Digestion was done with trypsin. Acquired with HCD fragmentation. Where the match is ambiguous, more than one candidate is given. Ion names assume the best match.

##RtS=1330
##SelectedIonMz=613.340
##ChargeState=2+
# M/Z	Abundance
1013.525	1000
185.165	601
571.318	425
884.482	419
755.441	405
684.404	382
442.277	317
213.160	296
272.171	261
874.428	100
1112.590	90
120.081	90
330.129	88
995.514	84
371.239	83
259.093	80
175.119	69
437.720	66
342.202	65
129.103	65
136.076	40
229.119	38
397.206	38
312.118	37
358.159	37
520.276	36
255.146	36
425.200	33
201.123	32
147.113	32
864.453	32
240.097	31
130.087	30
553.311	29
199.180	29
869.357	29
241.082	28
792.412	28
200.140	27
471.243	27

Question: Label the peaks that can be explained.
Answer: 175.12 (y1), 185.17 (a2), 201.12 (int VQ(+0.98)-28), 213.16 (b2), 229.12 (int VQ(+0.98)), 241.08 (int Q(+0.98)E-18), 255.15 (y2-17), 259.09 (int Q(+0.98)E), 272.17 (y2), 312.12 (int Q(+0.98)EA-18), 330.13 (int Q(+0.98)EA), 342.20 (b3), 358.16 (int VQ(+0.98)E), 371.24 (y3), 397.21 (int EAVP), 442.28 (y4), 471.24 (b4), 553.31 (y5-18), 571.32 (y5), 684.40 (y6), 755.44 (y7), 884.48 (y8), 995.51 (y9-18), 1013.53 (y9), 1112.59 (y10)

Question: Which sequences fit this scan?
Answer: LVQ(+0.98)EALEAVPR, probability 0.99

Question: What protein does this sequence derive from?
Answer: Periodic tryptophan protein 2 homolog (PWP2, Q15269), residues 774 to 784.

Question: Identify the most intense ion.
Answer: m/z 1013.525 is identified as y9, representing the last 9 residues (QEALEAVPR), charge 1+.